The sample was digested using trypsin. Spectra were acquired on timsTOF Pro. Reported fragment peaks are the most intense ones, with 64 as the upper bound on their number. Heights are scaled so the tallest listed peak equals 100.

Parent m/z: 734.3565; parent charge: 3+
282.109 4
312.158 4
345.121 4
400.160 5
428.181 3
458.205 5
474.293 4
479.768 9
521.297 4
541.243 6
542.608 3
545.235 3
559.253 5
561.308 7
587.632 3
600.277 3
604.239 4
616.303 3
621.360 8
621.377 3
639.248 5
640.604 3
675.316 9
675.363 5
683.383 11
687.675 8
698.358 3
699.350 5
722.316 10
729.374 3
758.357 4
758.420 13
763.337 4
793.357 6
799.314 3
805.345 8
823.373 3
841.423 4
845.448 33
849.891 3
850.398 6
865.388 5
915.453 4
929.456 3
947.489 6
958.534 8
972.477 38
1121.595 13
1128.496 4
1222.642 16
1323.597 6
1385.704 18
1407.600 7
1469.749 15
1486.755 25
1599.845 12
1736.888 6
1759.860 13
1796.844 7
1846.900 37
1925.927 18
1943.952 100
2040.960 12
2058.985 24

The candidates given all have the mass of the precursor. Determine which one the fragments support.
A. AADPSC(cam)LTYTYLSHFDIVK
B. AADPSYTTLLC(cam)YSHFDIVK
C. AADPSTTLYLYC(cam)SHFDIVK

It is A, AADPSC(cam)LTYTYLSHFDIVK.

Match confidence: 99%
Ion assignments: 1943.952 y16, 972.477 y16 2+, 1846.900 y15, 845.448 y7, 1486.755 y12, 2058.985 y17, 1385.704 y11, 1925.927 y16-H2O, 1222.642 y10, 1759.860 y14, 1121.595 y9, 758.420 y6, 1599.845 y13, 2040.960 y17-H2O, 722.316 internal PSC(cam)LTY, 479.768 y8 2+, 958.534 y8, 621.360 y5, 561.308 y9 2+, 559.253 internal PSC(cam)LT, 400.160 internal HFD, 458.205 internal PSC(cam)L, 345.121 internal PSC(cam), 915.453 y15-NH3 2+, 474.293 y4, 428.181 internal YTY